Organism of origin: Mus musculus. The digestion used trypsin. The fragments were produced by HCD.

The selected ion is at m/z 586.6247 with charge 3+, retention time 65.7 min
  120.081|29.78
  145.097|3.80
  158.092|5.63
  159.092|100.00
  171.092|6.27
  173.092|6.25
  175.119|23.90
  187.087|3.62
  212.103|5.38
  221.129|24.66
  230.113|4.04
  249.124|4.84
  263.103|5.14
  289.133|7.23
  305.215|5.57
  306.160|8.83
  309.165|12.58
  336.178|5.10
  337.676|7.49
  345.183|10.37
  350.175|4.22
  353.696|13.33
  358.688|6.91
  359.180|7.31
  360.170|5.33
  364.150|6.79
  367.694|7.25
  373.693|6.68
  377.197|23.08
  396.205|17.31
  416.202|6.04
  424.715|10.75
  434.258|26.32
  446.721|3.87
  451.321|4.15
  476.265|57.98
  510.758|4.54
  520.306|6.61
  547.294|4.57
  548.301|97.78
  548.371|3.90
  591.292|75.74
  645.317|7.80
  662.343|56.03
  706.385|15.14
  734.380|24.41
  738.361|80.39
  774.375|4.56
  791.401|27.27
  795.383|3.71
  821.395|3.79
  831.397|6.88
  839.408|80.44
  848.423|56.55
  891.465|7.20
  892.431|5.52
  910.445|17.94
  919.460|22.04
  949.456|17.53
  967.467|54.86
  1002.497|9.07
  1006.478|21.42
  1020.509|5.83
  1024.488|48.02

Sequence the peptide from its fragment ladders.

Converting the precursor at m/z 586.6247 (3+) to neutral mass gives 1756.852 Da.

Reading from the C-terminal end, the y series starts at water plus a proton (19.018):
y1 175.119: +156.101 = R
y2 306.160: +131.041 = M
y3 377.197: +71.037 = A
y4 476.265: +99.068 = V
y5 591.292: +115.027 = D
y6 738.361: +147.069 = F
y7 839.408: +101.047 = T
y8 910.445: +71.037 = A
y9 967.467: +57.022 = G
y10 1024.488: +57.021 = G
Last y ion to MH+: 733.37 = an unassigned stretch

b ladder, starting at 1.007 for a proton, read from the N-terminus:
b1 434.258: +433.251 = E with the terminal +304.21
b2 548.301: +114.043 = N
b3 734.380: +186.079 = W
b4 791.401: +57.021 = G
b5 848.423: +57.022 = G
b6 919.460: +71.037 = A
b7 1020.509: +101.049 = T

Matched peptide: [TMTpro]-ENWGGATFDVAMR. Calculated mass: 1756.853 Da.

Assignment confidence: 99%
Labelled peaks:
120.08: imm F
145.10: AT-CO internal
158.09: y_1-NH3
159.09: imm W
173.09: AT internal
175.12: y_1
212.10: GAT-H2O internal
221.13: TF-CO internal
230.11: GAT internal
249.12: TF internal
263.10: FD internal
289.13: y_2-NH3
305.22: whole tag
306.16: y_2
360.17: y_3-NH3
364.15: TFD internal
377.20: y_3
434.26: b_1
446.72: y_8-H2O^2
476.27: y_4
520.31: a_2
548.30: b_2
591.29: y_5
706.39: a_3
734.38: b_3
738.36: y_6
774.38: b_4-NH3
791.40: b_4
821.40: y_7-H2O
831.40: b_5-NH3
839.41: y_7
848.42: b_5
891.47: a_6
892.43: y_8-H2O
910.45: y_8
919.46: b_6
949.46: y_9-H2O
967.47: y_9
1002.50: b_7-H2O
1006.48: y_10-H2O
1020.51: b_7
1024.49: y_10